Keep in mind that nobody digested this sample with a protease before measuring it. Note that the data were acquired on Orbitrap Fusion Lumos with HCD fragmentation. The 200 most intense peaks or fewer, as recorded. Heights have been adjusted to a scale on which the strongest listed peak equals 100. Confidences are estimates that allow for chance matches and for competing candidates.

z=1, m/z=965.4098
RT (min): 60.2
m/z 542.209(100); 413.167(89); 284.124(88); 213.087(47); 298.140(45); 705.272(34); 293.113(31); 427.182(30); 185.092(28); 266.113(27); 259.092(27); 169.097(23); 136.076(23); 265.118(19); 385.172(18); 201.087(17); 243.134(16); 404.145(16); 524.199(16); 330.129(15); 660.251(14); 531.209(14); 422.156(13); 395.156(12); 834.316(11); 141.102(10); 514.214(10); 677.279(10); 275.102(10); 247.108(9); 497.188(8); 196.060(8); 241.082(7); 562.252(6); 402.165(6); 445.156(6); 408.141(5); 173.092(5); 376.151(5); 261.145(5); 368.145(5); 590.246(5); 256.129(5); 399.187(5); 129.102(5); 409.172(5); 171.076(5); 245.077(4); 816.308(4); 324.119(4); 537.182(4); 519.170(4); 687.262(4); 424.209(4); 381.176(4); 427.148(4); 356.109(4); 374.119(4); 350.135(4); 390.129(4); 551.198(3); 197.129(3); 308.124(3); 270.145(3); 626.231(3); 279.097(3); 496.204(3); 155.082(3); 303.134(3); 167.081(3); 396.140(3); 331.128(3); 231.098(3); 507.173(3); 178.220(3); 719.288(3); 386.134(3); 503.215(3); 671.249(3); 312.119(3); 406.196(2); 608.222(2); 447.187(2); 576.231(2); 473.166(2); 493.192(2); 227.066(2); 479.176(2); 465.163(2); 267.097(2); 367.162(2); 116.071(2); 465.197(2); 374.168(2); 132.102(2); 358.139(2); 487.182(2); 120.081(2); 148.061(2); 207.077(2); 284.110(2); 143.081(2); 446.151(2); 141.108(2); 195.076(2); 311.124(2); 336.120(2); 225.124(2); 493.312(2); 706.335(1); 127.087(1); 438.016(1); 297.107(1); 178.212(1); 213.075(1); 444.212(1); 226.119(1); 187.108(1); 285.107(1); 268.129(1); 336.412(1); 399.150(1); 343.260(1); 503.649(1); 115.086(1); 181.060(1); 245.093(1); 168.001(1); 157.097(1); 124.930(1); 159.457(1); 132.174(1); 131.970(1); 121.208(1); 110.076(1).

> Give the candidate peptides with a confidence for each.
DPAEEYEL (confidence 0.99)

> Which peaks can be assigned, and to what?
[(132.10, "y1"), (136.08, "Imm-Y"), (141.10, "int(PA-CO)"), (169.10, "int(PA)"), (173.09, "int(AE-CO)"), (185.09, "a2"), (201.09, "int(AE)"), (213.09, "b2"), (231.10, "int(EE-CO)"), (241.08, "int(EE-H2O)"), (243.13, "y2-H2O"), (256.13, "a3"), (259.09, "int(EE)"), (261.15, "y2"), (265.12, "int(EY-CO)"), (275.10, "int(EY-H2O)"), (284.12, "b3"), (293.11, "int(EY)"), (298.14, "int(PAE)"), (312.12, "int(AEE-H2O)"), (330.13, "int(AEE)"), (385.17, "a4"), (395.16, "b4-H2O"), (404.15, "int(EEY-H2O)"), (406.20, "y3-H2O"), (413.17, "b4"), (422.16, "int(EEY)"), (424.21, "y3"), (427.18, "int(PAEE)"), (493.19, "int(AEEY)"), (514.21, "a5"), (524.20, "b5-H2O"), (542.21, "b5"), (551.20, "int(EEYE)"), (590.25, "int(PAEEY)"), (677.28, "a6"), (687.26, "b6-H2O"), (705.27, "b6"), (719.29, "int(PAEEYE)"), (816.31, "b7-H2O"), (834.32, "b7")]

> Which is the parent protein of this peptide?
Ral guanine nucleotide dissociation stimulator-like 1 (RGL1, Q9NZL6), residues 691 to 698.

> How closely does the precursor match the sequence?
theoretical_mz=965.4098; error=0.0 ppm.

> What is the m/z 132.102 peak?
m/z 132.102 = y1; the last residue (L), charge 1+.

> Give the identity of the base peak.
Ion: b5. m/z: 542.209. Corresponds to the first 5 residues (DPAEE), charge 1+.